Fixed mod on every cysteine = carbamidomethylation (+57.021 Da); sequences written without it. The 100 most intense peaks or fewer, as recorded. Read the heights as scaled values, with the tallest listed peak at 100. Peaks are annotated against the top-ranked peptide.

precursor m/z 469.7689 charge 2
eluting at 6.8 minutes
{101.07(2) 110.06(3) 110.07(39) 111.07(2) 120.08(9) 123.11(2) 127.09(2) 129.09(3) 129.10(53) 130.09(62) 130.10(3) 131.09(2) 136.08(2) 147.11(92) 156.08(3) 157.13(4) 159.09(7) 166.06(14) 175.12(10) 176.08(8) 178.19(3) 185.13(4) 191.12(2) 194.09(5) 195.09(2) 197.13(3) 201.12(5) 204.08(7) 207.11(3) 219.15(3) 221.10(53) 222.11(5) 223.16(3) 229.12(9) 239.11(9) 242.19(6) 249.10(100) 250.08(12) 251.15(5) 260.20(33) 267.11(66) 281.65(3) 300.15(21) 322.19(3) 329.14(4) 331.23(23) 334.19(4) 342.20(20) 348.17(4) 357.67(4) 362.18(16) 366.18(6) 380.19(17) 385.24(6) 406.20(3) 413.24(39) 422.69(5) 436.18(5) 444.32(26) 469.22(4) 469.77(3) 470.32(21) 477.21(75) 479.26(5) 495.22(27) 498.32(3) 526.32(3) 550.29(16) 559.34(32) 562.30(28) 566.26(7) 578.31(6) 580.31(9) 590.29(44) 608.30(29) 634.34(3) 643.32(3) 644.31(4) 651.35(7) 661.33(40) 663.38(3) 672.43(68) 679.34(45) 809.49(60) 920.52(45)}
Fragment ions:
147.11: y1 +K
260.20: y2 +I
331.23: y3 +A
444.32: y4 +I
559.34: y5 +D
672.43: y6 +L
809.49: y7 +H
267.11: b2 +EH
380.19: b3 +L
495.22: b4 +D
608.30: b5 +I
679.34: b6 +A
129.10: y1-H2O
130.09: y1-NH3
242.19: y2-H2O
249.10: b2-H2O
362.18: b3-H2O
477.21: b4-H2O
590.29: b5-H2O
661.33: b6-H2O
239.11: a2
580.31: a5
469.77: precursor²⁺
157.13: int. IA-CO
185.13: int. IA
201.12: int. LD-CO
223.16: int. HL-CO
229.12: int. LD
251.15: int. HL
300.15: int. DIA
342.20: int. LDI
366.18: int. HLD
413.24: int. LDIA
479.26: int. HLDI
110.07: imm H
111.07: imm H M+1
130.10: y1-H2O M+1
131.09: y1-NH3 M+1
Top candidate: EHLDIAIK, confident, 99%
Modifications: none
Theoretical neutral mass: 937.5233 Da
Intensity explained: 76%
Order not fixed by the main ion series: none

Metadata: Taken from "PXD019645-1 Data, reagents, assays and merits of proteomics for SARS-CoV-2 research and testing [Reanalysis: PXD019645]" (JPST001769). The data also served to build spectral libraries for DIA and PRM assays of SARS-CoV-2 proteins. Protein digestion was performed with trypsin. The spectra were recorded on Orbitrap Fusion Lumos.